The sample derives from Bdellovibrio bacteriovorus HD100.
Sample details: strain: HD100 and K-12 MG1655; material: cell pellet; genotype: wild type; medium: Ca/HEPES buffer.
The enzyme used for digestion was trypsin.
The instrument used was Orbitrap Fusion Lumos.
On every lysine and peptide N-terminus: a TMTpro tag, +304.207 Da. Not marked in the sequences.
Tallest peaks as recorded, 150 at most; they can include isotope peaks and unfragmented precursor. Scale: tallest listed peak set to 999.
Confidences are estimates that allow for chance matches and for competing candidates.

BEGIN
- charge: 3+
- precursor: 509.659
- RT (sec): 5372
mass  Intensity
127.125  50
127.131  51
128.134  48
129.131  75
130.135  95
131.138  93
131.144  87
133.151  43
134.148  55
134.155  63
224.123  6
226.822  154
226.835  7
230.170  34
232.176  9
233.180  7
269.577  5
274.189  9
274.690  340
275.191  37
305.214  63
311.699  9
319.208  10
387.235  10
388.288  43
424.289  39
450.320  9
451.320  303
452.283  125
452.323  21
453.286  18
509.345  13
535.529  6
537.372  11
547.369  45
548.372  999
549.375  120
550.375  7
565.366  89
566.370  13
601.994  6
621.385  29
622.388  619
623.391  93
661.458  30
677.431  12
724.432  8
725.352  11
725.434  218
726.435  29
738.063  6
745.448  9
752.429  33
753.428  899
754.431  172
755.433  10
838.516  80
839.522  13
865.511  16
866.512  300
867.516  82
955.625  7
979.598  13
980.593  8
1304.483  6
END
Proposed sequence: FLGMIIPK
Assignment confidence: very strong
Not ruled out: none found
Explained intensity: 91% | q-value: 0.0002 | Source protein: Acyl-coenzyme A dehydrogenase (Bd2174, Q6ML47) | Location: 175-182 | Precursor neutral mass: 1525.955 Da
Peak identities: 548.372 (y2); 753.428 (b4); 622.388 (b3); 274.690 (y2 2+); 451.320 (y1); 866.512 (b5); 725.434 (a4); 754.431 (b4 13C); 452.283 (b1); 549.375 (y2 13C); 130.135 (reporter ion); 623.391 (b3 13C); 131.138 (reporter ion); 565.366 (b2); 131.144 (reporter ion); 867.516 (b5 13C); 838.516 (a5); 129.131 (reporter ion); 134.155 (reporter ion); 305.214 (whole tag); 134.148 (reporter ion); 127.131 (reporter ion); 127.125 (reporter ion); 128.134 (reporter ion); 133.151 (reporter ion); 424.289 (a1); 275.191 (y2 2+ 13C); 661.458 (y3); 726.435 (a4 13C); 452.323 (y1 13C); 453.286 (b1 13C); 566.370 (b2 13C); 839.522 (a5 13C); 979.598 (b6); 537.372 (a2); 755.433 (b4 13C2); 980.593 (b6 13C); 550.375 (y2 13C2)